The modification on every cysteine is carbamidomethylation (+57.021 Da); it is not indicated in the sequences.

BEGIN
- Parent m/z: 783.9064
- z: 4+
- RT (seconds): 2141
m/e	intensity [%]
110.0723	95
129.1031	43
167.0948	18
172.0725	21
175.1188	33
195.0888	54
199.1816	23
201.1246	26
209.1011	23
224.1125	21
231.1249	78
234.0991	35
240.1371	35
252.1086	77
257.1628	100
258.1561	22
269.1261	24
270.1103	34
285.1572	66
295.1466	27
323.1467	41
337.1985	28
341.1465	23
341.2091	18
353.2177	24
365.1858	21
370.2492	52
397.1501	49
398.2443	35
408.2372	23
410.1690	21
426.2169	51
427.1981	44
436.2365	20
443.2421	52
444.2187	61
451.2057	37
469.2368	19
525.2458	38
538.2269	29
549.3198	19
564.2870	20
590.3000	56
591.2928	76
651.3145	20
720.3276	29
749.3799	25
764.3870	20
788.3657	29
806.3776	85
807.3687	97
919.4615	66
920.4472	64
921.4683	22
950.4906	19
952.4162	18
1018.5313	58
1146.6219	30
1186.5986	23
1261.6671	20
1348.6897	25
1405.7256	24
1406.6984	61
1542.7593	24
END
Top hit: GGGLLIGGHAQSWVEKHGSDKVLSEFPGNR
Certainty: 0.90
Alternative assignments: none close
Chemical formula: C138H214N42O42
Calculated monoisotopic mass: 3131.5901 Da
Precursor mass error: +2.0 ppm
Bond coverage: 14 of 29
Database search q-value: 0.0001
Species: Oryctolagus cuniculus
Precursor neutral mass: 3131.596 Da
Residues whose order the peaks leave open: I6-K16, S24-E25, P27-N29
Assignments:
mz,ion
110.0723,imm. H
172.0725,b3
175.1188,y1
252.1086,internal GGH
257.1628,a4
269.1261,internal PGN
285.1572,b4
323.1467,internal GGHA
398.2443,b5
408.2372,b10-H2O²⁺
426.2169,y4-NH3
443.2421,y4
469.2368,y13³⁺
590.3000,y5
788.3657,y7-H2O
806.3776,y7
919.4615,y8
1018.5313,y9
1146.6219,y10
1261.6671,y11
1348.6897,y12
1405.7256,y13
1542.7593,y14

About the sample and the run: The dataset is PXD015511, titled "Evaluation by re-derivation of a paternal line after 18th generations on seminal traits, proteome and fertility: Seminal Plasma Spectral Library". organism=Oryctolagus cuniculus. Pooled seminal plasma was resolved by 1D SDS-PAGE into 5 slices, in-gel trypsin digested, and analysed by nano-LC (C18, 30 min gradient) on a TripleTOF 5600 in data-dependent acquisition for a spectral library. Conditions of this sample: strain: paternal line R; material: seminal plasma; extract: 1D SDS-PAGE gel slices, in-gel trypsin digest. The enzyme used for digestion was trypsin. Recorded on TripleTOF 5600.